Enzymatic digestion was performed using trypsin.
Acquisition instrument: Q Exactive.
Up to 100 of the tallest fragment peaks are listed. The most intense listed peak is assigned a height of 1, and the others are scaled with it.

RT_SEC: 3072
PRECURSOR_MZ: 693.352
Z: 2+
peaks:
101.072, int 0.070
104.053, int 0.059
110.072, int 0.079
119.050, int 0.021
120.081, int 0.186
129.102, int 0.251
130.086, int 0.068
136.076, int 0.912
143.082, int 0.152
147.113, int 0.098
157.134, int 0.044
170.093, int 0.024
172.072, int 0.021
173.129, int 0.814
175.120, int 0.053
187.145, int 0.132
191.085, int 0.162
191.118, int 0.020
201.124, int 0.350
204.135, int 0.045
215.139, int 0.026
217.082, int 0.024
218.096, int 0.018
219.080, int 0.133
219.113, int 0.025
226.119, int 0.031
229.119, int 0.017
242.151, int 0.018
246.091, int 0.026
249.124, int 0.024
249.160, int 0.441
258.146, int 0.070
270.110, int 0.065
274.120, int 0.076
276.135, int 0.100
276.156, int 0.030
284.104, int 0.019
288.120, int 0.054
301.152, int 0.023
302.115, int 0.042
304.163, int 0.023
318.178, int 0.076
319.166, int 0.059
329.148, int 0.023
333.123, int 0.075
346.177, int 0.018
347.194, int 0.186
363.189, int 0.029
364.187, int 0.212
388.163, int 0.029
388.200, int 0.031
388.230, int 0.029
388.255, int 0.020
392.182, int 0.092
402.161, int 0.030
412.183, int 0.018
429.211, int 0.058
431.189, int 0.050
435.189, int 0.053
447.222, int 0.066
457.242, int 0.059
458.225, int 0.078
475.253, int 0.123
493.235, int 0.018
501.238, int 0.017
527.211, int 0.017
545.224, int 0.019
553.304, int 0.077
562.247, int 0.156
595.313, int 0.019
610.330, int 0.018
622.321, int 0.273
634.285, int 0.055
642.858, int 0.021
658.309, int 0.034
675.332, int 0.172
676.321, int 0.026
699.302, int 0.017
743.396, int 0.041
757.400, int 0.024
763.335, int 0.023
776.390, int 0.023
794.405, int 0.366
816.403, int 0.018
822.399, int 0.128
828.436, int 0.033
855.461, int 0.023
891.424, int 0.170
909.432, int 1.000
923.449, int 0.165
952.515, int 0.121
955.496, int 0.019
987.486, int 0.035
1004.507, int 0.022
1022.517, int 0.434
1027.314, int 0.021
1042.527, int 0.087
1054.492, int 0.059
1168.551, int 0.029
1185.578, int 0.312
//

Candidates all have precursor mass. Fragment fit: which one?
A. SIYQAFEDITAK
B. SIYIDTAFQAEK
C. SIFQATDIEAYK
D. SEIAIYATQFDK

The answer is B. Matched fragment ions of the b and y series: 6 for A, 11 for B, 3 for C and 2 for D.

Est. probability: 99%
Annotation:
101.072: Q immonium
120.081: F immonium
129.102: y1-H2O
130.086: y1-NH3
136.076: Y immonium
147.113: y1
173.129: a2
191.118: internal AF-CO
201.124: b2
217.082: internal DT
219.113: internal AF
229.119: internal ID
258.146: y2-H2O
270.110: internal DTA-H2O
276.135: internal FQ
276.156: y2
288.120: internal DTA
329.148: internal QAE
346.177: b3-H2O
347.194: y3
364.187: b3
392.182: internal YID
435.189: internal DTAF
457.242: y4-H2O
458.225: y4-NH3
475.253: y4
622.321: y5
675.332: b6-H2O
776.390: y7-H2O
794.405: y7
891.424: y8-H2O
909.432: y8
1004.507: y9-H2O
1022.517: y9
1168.551: y10-NH3
1185.578: y10
Looks chimeric with: SMNMTFLDENGK (2+), giving y2 204.135, b2 219.080, y3 318.178, b3 333.123, y4 447.222, y5 562.247, y7 822.399, y8 923.449, y9 1054.492